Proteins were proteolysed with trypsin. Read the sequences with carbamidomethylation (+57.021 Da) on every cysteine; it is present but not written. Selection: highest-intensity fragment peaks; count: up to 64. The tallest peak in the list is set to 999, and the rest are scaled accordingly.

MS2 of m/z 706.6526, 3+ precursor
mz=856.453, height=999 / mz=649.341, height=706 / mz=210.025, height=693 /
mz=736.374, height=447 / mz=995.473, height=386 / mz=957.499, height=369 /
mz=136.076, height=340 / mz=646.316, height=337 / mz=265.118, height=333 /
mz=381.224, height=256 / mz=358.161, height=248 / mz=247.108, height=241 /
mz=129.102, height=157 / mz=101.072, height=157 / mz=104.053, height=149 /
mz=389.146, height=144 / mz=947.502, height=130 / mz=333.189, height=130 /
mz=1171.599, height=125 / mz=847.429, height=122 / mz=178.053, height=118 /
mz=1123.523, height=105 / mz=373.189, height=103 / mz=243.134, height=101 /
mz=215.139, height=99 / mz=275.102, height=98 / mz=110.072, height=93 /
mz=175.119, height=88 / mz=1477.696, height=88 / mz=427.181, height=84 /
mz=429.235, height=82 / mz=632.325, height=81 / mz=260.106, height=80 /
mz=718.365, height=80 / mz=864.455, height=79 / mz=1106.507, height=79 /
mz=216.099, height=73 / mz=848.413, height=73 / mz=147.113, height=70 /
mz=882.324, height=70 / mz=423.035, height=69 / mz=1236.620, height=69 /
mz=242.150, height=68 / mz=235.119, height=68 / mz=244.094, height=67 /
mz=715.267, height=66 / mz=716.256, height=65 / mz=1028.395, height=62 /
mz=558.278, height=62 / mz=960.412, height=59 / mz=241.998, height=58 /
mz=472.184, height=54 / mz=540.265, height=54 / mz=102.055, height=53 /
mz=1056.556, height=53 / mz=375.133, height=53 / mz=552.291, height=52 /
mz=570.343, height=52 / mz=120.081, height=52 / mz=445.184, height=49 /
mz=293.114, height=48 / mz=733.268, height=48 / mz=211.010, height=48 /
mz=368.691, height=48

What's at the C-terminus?
Lysine, symbol K.

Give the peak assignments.
* 147.113 = y1 +K
* 381.224 = y3 +PH
* 552.291 = y5 +GN
* 649.341 = y6 +P
* 736.374 = y7 +S
* 368.691 = y7²⁺
* 995.473 = y9 +MQ
* 1123.523 = y10 +Q
* 1236.620 = y11 +L
* 293.114 = b2 +EY
* 882.324 = b7
* 129.102 = y1-H2O
* 718.365 = y7-H2O
* 1106.507 = y10-NH3
* 1477.696 = y13-H2O
* 275.102 = b2-H2O
* 389.146 = b3-H2O
* 102.055 = a1
* 265.118 = a2
* 216.099 = NT internal
* 235.119 = PH internal
* 242.150 = LQ internal
* 244.094 = DQ internal
* 260.106 = QM internal
* 373.189 = QML internal
* 375.133 = DQM internal
* 101.072 = Q immonium
* 104.053 = M immonium
* 110.072 = H immonium
* 136.076 = Y immonium

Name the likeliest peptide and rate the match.
EYNTDQMLQMQSPGNPHK
Probability correct: 0.99
Other contenders: -

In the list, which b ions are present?
b2 and b7.

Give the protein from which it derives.
F-actin-capping protein subunit alpha (ACA1_265330, L8H1E5), residues 52 to 69.

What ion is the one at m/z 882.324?
The peak at m/z 882.324 is b7: the first 7 residues (EYNTDQM), charge 1+.